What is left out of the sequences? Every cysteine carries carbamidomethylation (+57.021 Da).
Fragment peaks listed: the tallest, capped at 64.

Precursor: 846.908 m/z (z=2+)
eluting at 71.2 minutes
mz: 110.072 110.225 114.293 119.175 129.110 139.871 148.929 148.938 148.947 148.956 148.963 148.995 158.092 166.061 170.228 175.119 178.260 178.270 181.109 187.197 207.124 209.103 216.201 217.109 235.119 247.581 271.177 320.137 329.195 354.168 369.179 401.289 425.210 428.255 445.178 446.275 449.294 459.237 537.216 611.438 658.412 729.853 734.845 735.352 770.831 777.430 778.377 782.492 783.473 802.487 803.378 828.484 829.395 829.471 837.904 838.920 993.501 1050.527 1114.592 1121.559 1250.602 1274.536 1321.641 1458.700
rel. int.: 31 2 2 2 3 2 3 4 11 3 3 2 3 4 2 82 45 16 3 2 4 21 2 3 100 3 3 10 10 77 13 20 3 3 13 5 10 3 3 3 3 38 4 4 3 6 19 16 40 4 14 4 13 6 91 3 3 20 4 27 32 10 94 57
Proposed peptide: HPHAEAGSENFDLLR
Confidence in the match: 0.99
Intensity explained: 70%
Cleavages seen: 10 of 14
Protein: Monooxygenase protein (RHE_CH01460, Q2KA73)
Protein positions: 25-39
Observed mass: 1691.801 Da
Residues whose order the peaks leave open: S8-E9, N10-D12
Identified fragments: {"175.119": "y1", "401.289": "y3", "777.430": "y6", "993.501": "y8", "1050.527": "y9", "1121.559": "y10", "1250.602": "y11", "1321.641": "y12", "1458.700": "y13", "729.853": "y13 2+", "778.377": "y14 2+", "235.119": "b2", "158.092": "y1-NH3", "271.177": "y2-NH3", "217.109": "b2-H2O", "354.168": "b3-H2O", "425.210": "b4-H2O", "207.124": "a2", "837.904": "precursor-H2O 2+", "181.109": "HA-CO internal", "209.103": "HA internal", "110.072": "imm(H)"}

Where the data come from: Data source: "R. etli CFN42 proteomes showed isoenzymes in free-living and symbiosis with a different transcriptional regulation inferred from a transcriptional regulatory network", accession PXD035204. Sample organism: Rhizobium etli CFN 42. The sample: strain: CFN42; material: free-living cells; setting: free-living culture; time: 6 h growth; medium: minimal medium with ammonium chloride and succinate. The protease used was trypsin. MS/MS on LTQ, fragmentation by HCD.